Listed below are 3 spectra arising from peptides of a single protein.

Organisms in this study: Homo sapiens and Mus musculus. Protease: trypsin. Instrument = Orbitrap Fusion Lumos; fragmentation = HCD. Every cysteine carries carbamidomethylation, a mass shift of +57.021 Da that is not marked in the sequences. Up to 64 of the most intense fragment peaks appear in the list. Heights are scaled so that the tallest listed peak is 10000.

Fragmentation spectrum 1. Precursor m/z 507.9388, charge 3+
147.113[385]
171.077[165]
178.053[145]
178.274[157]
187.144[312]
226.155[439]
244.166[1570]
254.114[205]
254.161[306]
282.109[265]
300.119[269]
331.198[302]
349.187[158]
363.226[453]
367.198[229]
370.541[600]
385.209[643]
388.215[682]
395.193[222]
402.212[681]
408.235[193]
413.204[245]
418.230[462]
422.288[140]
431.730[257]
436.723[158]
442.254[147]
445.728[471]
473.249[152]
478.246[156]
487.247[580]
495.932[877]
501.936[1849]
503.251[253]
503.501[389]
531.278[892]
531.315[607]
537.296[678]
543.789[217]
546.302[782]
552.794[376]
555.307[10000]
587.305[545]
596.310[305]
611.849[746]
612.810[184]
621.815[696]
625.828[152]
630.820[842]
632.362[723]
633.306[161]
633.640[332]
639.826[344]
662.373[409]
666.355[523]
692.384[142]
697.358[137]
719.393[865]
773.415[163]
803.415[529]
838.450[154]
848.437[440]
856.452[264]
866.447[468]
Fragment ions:
* 147.113 = y1 +K
* 244.166 = y2 +P
* 331.198 = y3 +S
* 418.230 = y4 +S
* 531.315 = y5 +L
* 632.362 = y6 +T
* 719.393 = y7 +S
* 856.452 = y8 +H
* 555.307 = y10^2 +PR
* 611.849 = y11^2 +L
* 408.235 = y11^3
* 662.373 = y12^2 +T
* 300.119 = b3 +[-17.0265]-QST
* 413.204 = b4 +L
* 666.355 = b6 +PR
* 803.415 = b7 +H
* 402.212 = b7^2
* 445.728 = b8^2 +S
* 552.794 = b10^2 +TL
* 596.310 = b11^2 +S
* 639.826 = b12^2 +S
* 226.155 = y2-H2O
* 838.450 = y8-H2O
* 546.302 = y10-H2O^2
* 282.109 = b3-H2O
* 395.193 = b4-H2O
* 436.723 = b8-H2O^2
* 487.247 = b9-H2O^2
* 543.789 = b10-H2O^2
* 587.305 = b11-H2O^2
* 630.820 = b12-H2O^2
* 171.077 = a2
* 385.209 = a4
* 501.936 = prec-H2O^3
* 254.161 = int(PR)
* 692.384 = int(PRHSTL)
Putative peptide: [-17.0265]-QSTLPRHSTLSSPK
Reliability: firm, 99%

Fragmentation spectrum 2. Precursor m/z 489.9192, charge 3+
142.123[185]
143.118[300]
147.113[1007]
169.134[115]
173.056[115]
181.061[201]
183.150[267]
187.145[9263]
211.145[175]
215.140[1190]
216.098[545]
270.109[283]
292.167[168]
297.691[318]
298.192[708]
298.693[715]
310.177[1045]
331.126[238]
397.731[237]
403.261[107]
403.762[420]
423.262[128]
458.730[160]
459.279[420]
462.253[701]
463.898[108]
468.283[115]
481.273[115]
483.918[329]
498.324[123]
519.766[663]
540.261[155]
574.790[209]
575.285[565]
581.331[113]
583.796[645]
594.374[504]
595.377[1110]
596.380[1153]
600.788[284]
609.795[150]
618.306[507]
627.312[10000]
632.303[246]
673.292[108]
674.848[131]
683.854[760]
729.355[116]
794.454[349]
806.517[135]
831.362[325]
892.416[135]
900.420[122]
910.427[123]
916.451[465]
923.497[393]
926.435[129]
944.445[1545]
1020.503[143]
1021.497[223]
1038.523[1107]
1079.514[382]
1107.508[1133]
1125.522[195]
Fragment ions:
* 147.113 = y1 +K
* 310.177 = y2 +Y
* 423.262 = y3 +L
* 581.331 = y5 +GT
* 794.454 = y7 +GR
* 397.731 = y7^2
* 923.497 = y8 +E
* 462.253 = y8^2
* 1038.523 = y9 +D
* 519.766 = y9^2
* 583.796 = y10^2 +Q
* 627.312 = y11^2 +S
* 683.854 = y12^2 +L
* 215.140 = b2 +TL
* 944.445 = b9
* 292.167 = y2-H2O
* 1021.497 = y9-NH3
* 574.790 = y10-H2O^2
* 575.285 = y10-NH3^2
* 618.306 = y11-H2O^2
* 674.848 = y12-H2O^2
* 926.435 = b9-H2O
* 187.145 = a2
* 916.451 = a9
* 483.918 = prec-H2O^3
* 216.098 = int(SQ)
* 331.126 = int(SQD)
Putative peptide: TLSQDEGRGTLYK
Reliability: firm, 99%

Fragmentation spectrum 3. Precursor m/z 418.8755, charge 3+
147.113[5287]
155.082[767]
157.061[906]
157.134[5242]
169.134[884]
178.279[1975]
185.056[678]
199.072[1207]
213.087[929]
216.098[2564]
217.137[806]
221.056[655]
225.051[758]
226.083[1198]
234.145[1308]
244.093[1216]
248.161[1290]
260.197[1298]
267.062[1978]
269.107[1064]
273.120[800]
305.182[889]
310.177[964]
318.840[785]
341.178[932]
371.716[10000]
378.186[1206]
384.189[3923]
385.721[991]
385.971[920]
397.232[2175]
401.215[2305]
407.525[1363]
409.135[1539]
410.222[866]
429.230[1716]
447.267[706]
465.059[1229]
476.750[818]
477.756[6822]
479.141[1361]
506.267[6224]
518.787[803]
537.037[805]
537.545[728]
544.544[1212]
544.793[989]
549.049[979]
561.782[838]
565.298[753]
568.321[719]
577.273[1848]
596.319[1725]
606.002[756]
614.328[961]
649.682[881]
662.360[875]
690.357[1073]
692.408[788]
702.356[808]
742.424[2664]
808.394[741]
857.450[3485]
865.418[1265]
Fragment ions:
* 147.113 = y1 +K
* 310.177 = y2 +Y
* 742.424 = y5 +YRL
* 371.716 = y5^2
* 857.450 = y6 +D
* 429.230 = y6^2
* 477.756 = y7^2 +P
* 318.840 = y7^3
* 506.267 = y8^2 +G
* 244.093 = b2 +NE
* 561.782 = y9-H2O^2
* 226.083 = b2-H2O
* 216.098 = a2
* 273.120 = a3
* 155.082 = int(GP)
* 213.087 = int(PD)
* 596.319 = int(YRLY)
* 808.394 = int(PDYRLY)
Putative peptide: NEGPDYRLYK
Reliability: firm, 99%

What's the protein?
Pleckstrin homology domain-containing family A member 5 (PLEKHA5, Q9HAU0, Homo sapiens).

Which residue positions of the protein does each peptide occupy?
QSTLPRHSTLSSPK (515-528), TLSQDEGRGTLYK (615-627), NEGPDYRLYK (799-808).

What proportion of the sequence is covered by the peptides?
Sequence coverage: 37/1116 residues, 3%.